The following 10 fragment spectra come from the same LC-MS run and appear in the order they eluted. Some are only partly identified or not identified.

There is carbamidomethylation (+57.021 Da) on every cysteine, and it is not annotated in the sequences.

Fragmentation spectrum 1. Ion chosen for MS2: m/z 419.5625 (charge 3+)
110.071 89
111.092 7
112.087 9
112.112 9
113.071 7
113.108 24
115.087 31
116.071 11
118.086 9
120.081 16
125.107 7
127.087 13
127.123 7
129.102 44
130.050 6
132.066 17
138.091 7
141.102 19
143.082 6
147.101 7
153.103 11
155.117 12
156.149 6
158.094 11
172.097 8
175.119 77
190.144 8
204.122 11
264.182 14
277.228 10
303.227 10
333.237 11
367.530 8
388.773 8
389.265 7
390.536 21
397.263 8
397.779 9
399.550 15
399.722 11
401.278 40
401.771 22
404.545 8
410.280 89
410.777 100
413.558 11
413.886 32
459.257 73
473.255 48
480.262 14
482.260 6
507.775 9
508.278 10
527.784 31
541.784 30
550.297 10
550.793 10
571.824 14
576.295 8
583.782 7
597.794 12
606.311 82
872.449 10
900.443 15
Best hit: not identified

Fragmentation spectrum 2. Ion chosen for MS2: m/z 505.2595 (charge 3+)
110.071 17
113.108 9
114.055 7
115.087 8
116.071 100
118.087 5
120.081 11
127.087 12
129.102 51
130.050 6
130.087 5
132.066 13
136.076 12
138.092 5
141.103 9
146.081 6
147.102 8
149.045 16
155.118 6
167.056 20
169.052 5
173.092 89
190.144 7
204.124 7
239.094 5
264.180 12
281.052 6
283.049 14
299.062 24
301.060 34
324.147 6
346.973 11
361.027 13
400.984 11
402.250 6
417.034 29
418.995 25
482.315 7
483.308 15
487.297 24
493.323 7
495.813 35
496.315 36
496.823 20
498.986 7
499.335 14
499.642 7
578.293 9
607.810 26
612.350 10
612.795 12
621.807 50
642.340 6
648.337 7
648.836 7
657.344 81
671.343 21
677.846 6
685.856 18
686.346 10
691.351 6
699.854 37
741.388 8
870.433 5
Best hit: RVGGLEEERESVGP - very high
Precursor mass error: +2.3 ppm
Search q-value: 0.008
Protein: Amyloid beta precursor like protein 2 (APLP2, Q06481)
Stretches of unproven order: R1-L5, R9-E10
Labelled peaks:
ion	m/z
y1	116.071
y2	173.092
b11++	621.807
b13++	699.854
b12++	671.343
b5	483.308
b2-NH3++	120.081
b6	612.350
b10++	578.293
b7	741.388
b8	870.433

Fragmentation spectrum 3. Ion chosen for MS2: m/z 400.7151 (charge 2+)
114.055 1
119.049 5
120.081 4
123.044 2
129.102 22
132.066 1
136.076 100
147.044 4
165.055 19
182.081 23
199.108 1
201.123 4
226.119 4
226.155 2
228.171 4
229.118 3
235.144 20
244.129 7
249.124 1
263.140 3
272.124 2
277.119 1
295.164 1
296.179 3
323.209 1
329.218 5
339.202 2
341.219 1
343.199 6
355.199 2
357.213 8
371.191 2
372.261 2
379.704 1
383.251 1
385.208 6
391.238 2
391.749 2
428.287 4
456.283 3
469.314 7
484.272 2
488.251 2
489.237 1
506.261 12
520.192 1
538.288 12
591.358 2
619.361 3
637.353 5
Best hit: no peptide assigned

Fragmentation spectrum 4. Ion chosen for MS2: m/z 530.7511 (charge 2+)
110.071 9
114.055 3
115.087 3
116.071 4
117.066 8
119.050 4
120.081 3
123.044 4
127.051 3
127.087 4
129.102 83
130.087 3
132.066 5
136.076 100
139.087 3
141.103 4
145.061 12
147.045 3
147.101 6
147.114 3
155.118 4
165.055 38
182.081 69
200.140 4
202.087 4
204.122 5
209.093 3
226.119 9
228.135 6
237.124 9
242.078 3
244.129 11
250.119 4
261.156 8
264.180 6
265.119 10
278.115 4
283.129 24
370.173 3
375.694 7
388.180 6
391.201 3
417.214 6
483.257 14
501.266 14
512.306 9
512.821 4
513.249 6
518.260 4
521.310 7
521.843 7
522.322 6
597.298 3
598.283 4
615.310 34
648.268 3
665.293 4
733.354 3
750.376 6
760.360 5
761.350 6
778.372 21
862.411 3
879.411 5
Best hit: no confident match

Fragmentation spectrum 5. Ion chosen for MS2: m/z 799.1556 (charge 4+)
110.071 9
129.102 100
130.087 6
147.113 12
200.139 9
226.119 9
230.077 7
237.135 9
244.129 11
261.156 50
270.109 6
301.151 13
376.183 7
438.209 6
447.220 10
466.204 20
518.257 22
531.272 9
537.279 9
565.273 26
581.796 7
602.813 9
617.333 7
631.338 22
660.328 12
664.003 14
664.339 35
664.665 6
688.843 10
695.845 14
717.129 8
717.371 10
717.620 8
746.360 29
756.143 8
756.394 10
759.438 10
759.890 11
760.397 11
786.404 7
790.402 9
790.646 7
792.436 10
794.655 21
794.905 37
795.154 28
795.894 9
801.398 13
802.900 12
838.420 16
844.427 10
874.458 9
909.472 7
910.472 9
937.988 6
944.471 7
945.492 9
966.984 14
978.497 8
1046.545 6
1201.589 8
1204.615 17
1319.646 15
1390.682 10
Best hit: none found

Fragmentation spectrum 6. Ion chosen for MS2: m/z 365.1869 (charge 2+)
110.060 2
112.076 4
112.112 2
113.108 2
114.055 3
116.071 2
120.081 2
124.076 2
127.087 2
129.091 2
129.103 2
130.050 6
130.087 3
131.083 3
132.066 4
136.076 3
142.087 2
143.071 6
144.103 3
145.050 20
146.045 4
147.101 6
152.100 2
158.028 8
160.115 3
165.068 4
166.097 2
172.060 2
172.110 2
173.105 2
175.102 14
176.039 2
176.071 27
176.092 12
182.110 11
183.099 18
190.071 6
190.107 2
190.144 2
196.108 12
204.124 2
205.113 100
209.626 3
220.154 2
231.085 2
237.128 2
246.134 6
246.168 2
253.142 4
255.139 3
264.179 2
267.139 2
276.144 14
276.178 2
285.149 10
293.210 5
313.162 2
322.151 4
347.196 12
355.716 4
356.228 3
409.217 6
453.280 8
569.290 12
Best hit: none found

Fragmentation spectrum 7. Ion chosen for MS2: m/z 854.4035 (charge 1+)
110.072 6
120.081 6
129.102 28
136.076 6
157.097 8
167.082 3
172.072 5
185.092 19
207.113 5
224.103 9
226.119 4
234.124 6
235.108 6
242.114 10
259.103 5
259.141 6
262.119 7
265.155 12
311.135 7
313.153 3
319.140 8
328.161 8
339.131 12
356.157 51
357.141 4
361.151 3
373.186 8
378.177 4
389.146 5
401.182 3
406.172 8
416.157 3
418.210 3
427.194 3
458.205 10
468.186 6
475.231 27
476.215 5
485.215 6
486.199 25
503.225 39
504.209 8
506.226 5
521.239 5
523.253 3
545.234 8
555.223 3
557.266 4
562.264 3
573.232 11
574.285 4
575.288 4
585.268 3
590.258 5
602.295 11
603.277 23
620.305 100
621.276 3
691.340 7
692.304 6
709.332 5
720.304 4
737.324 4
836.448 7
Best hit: YAPSGNFV - high
Precursor mass error: -0.9 ppm
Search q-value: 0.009
Stretches of unproven order: S4-G5
Labelled peaks:
ion	m/z
y6	620.305
PSGN internal	356.157
PSGNF internal	503.225
y6-NH3	603.277
y2	265.155
b6-NH3	573.232
y6-H2O	602.295
b5-H2O	458.205
PSG internal	242.114
PSG-H2O internal	224.103
SGNF internal	406.172
GNF internal	319.140
y7	691.340
imm Y	136.076
imm F	120.081
b2	235.108
a2	207.113
SGN internal	259.103
a7	709.332
b6	590.258
b5	476.215
y5-NH3	506.226
b7	737.324
b7-NH3	720.304
y4-H2O	418.210
b4-H2O	401.182
y5	523.253
a6	562.264
APSG internal	313.153

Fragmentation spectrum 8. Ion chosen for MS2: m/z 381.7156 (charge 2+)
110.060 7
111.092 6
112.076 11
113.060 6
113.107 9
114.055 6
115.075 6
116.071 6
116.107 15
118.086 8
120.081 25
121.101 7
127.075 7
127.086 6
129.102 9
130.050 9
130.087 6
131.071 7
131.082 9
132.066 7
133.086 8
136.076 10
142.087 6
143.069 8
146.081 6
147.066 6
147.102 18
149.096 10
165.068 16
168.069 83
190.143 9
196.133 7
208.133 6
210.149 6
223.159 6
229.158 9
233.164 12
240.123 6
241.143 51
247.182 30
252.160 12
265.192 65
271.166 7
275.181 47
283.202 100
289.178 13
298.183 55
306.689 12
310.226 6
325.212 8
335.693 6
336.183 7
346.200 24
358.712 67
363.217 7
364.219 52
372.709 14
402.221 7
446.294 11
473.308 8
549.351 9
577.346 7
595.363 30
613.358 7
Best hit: no peptide assigned

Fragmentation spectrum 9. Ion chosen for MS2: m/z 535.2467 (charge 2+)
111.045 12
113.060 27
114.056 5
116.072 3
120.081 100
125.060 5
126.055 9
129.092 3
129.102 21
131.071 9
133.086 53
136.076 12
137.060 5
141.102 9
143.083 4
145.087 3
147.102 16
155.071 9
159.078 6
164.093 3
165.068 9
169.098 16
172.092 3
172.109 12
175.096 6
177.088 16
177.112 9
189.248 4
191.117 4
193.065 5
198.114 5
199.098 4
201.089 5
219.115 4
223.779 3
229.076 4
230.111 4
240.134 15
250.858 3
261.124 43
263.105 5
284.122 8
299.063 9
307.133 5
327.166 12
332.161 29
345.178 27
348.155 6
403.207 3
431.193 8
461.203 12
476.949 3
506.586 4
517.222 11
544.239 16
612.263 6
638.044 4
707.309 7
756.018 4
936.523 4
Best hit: [Acetyl]-AFAETYPAAS - high
Precursor mass error: +2.3 ppm
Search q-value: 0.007
Protein: Adenylosuccinate synthetase isozyme 2 (ADSS2, P30520)
Stretches of unproven order: T5-Y6, P7-A8, A9-S10
Labelled peaks:
ion	m/z
imm F	120.081
b2	261.124
b3	332.161
y4	345.178
b5-H2O	544.239
y2	177.088
PA internal	169.098
PAA internal	240.134
b4	461.203
y4-H2O	327.166
imm Y	136.076
PA-CO internal	141.102
b6-H2O	707.309
y2-H2O	159.078
FAE internal	348.155
b1	114.056
AE internal	201.089
AA internal	143.083
FA internal	219.115
y3-H2O	230.111
FA-CO internal	191.117

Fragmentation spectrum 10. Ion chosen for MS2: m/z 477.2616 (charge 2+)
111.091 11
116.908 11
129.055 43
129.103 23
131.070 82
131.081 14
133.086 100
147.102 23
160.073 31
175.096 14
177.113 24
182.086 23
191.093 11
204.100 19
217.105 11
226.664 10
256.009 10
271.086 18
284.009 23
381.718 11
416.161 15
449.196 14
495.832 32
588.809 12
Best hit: no reliable match

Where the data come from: Taxonomy: Homo sapiens. Sample details: strain: BT245; material: cells; genotype: H3K27M knockout (mutant H3F3A allele disrupted); health: diffuse midline glioma, H3K27-altered; treatment: untreated; medium: tumour stem medium; extract: HLA class I immunoprecipitation (W6/32). No protease was added before measurement. Tandem mass spectra were obtained on Orbitrap Exploris 480 by means of HCD fragmentation.